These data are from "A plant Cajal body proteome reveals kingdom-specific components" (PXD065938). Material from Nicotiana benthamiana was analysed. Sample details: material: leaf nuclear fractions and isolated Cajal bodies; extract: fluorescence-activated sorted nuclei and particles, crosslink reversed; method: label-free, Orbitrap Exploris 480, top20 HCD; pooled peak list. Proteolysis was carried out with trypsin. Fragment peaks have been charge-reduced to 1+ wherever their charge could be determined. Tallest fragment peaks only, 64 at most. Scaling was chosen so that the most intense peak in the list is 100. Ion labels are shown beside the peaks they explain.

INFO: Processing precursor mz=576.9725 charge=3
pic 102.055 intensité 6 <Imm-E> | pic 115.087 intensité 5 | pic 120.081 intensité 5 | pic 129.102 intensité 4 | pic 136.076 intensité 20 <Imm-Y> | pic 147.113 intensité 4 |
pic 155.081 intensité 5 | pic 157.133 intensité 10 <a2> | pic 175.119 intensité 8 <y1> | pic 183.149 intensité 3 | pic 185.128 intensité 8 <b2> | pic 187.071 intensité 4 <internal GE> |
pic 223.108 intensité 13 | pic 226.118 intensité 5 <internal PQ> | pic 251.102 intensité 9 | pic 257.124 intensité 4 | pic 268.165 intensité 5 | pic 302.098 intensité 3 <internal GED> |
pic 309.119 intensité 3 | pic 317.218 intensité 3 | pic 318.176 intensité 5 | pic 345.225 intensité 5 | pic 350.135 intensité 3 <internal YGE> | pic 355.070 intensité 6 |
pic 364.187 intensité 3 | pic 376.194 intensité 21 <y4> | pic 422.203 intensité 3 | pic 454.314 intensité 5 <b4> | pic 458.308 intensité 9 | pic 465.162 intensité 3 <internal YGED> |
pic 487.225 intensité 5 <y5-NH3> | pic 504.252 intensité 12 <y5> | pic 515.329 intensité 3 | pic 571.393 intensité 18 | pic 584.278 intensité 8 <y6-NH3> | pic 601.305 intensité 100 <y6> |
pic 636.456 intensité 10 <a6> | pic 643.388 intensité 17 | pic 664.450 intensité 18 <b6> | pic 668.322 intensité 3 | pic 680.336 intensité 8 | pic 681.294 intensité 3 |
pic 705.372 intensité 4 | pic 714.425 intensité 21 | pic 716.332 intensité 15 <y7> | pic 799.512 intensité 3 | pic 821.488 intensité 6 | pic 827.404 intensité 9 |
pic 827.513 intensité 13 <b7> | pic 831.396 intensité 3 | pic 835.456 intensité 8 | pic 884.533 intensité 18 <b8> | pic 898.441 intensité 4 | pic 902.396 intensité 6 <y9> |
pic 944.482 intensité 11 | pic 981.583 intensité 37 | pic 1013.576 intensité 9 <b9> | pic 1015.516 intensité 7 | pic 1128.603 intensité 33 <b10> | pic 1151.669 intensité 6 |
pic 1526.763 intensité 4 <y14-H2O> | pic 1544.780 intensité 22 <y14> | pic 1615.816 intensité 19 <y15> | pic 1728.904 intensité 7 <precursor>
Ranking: {"LAIRPIYGEDPQGGSR": "confident"}
Modified residues: none; Formula: C75H121N23O24; Explained intensity: 60%; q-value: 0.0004; From protein: Nuclear pore complex protein gp210a (Nbgp210a, W6JLF3); Position in protein: 1781-1796; Measured neutral mass: 1727.896 Da